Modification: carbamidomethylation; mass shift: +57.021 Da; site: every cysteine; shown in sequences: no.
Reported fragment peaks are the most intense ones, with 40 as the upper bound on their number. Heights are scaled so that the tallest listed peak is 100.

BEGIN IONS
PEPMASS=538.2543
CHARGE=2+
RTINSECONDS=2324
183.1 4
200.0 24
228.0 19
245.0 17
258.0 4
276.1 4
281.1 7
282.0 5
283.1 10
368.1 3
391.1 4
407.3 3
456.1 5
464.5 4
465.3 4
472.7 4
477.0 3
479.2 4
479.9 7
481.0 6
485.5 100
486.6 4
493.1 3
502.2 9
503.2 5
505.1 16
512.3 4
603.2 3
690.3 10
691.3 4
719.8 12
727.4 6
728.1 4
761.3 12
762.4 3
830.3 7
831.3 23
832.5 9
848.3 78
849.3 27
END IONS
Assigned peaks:
y8: 848.3
y8 isotope: 849.3
a2: 200.0
b8: 831.3
b2: 228.0
y2: 245.0
y7: 761.3
y6: 690.3
b8 isotope: 832.5
y8-H2O: 830.3
b7-NH3: 727.4
b5-NH3: 456.1
y6 isotope: 691.3
y7 isotope: 762.4
b4-H2O: 368.1
y5: 603.2
Best hit: NISASRDSPE
ID confidence: almost certain
Other contenders: n/a
PTMs: none | Calculated mass: 1074.4942 Da | Intensity explained: 52% | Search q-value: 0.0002 | Taxon: Schizosaccharomyces pombe | Observed mass: 1074.494 Da

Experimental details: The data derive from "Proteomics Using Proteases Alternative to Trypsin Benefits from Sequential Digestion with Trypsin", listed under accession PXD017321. Taxon: Schizosaccharomyces pombe OY26. Cells lysed in RIPA with protease inhibitors, short in-gel run on 4-12% Bis-Tris gel, reduction/alkylation, in-gel digestion (AspN or GluC, 16 h), C18 StageTip desalting; nanoLC C18 110 min gradient, Orbitrap Elite, top-20 CID in ion trap. Experimental condition: strain: oy26; material: whole cell lysate; extract: in-gel digest with GluC. Digestion was done with Glu-C. Precursors were fragmented using CID; instrument: LTQ Orbitrap Elite. MS2 resolution: low (0.5 m/z tolerance).